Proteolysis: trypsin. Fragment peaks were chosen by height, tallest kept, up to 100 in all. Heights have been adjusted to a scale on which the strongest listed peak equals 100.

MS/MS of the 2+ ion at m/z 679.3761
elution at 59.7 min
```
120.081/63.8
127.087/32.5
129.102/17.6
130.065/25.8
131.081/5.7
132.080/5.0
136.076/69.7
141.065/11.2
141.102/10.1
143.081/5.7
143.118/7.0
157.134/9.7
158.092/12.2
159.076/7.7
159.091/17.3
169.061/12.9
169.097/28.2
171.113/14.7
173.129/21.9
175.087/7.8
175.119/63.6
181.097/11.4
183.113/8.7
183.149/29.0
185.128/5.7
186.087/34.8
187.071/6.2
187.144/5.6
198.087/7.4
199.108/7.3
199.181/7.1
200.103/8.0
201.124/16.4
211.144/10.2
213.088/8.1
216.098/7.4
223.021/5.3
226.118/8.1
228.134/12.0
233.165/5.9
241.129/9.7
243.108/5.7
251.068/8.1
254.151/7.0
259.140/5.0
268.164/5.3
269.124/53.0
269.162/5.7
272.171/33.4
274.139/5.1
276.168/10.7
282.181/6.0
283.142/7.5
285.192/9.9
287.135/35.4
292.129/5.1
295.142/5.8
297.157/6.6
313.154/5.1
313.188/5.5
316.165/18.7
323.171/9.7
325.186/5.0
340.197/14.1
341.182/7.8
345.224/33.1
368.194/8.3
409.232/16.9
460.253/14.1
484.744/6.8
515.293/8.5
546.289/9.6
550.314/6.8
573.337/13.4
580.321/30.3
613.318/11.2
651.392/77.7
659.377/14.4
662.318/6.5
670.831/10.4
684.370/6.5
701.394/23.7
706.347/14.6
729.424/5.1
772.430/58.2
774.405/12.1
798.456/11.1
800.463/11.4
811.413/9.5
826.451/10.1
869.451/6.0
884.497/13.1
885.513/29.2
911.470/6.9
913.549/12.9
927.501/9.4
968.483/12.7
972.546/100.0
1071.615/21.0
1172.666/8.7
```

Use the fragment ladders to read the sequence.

The precursor has m/z 679.3761 and charge 2+, which gives a neutral mass of 1356.738 Da.

y series, read from the C-terminus, starting from water plus a proton (19.018):
y1 175.119: +156.101 = R
y3 345.224: +170.105 = possibly A + V, or G + L/I (order not shown)
y4 460.253: +115.029 = D
y5 573.337: +113.084 = L/I
y6 701.394: +128.057 = Q
y7 772.430: +71.036 = A
y8 885.513: +113.083 = L/I
y9 972.546: +87.033 = S
y10 1071.615: +99.069 = V
y11 1172.666: +101.051 = T
The whole peptide (MH+) lies 185.08 above the last y ion, matching possibly A + N, or G + Q (order not shown)

Reading from the N-terminal end, the b series starts at a proton (1.007):
b2 186.087: +185.080 = possibly A + N, or G + Q (order not shown)
b3 287.135: +101.048 = T

So far the sequence reads <185.080>TVSLAQLD<170.105>R, with masses in place of the unread parts. Each L may be isoleucine.

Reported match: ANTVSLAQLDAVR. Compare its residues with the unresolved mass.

185.080: AN, 185.080 by calculation
170.105: AV, 170.106 by calculation
Peptide mass: 1356.736 Da (calculated).

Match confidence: 0.99
Fragment assignments: a2 (158.092), b2-NH3 (169.061), y1 (175.119), b2 (186.087), a3 (259.140), b3-H2O (269.124), b3 (287.135), internal-LAQ (313.188), y3 (345.224), b4-H2O (368.194), y4 (460.253), y5 (573.337), y6-NH3 (684.370), y6 (701.394), y7 (772.430), y8 (885.513), y9 (972.546), y10 (1071.615), y11 (1172.666)